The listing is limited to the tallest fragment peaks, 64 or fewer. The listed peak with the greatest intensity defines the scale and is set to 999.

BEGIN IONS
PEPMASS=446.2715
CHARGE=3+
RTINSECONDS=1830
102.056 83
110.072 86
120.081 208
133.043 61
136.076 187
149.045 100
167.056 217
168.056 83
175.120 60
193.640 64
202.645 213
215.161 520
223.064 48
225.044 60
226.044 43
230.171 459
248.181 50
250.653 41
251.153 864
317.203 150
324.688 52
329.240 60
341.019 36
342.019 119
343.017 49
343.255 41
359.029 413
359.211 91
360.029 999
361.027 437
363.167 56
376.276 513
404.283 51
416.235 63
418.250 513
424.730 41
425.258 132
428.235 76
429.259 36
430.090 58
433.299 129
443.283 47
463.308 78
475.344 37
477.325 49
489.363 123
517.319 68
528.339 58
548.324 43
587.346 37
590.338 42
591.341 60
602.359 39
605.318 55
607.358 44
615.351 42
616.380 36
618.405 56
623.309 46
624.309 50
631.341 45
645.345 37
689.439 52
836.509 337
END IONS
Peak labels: imm E 102.056; imm F 120.081; b1++ 193.640; intact tag 230.171; b2++ 251.153; b3++ 324.688; y1+ 376.276; b5++ 424.730; y2+ 489.363; y3+ 618.405; b3-NH3+ 631.341; y4+ 689.439; y5+ 836.509
Ranking:
1. [+229.1629]-RN[+0.9840]FAELK[+229.1629] (medium)
2. [+229.1629]-RFDEAIK[+229.1629] (very low)
Different peptides fit this precursor.

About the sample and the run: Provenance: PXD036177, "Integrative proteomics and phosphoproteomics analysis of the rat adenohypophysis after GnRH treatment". Source species: Rattus norvegicus. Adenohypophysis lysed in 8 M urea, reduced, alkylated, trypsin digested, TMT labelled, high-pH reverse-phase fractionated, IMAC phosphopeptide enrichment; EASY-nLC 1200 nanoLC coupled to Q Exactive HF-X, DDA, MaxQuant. Protein cleavage by trypsin. Fragmentation by HCD.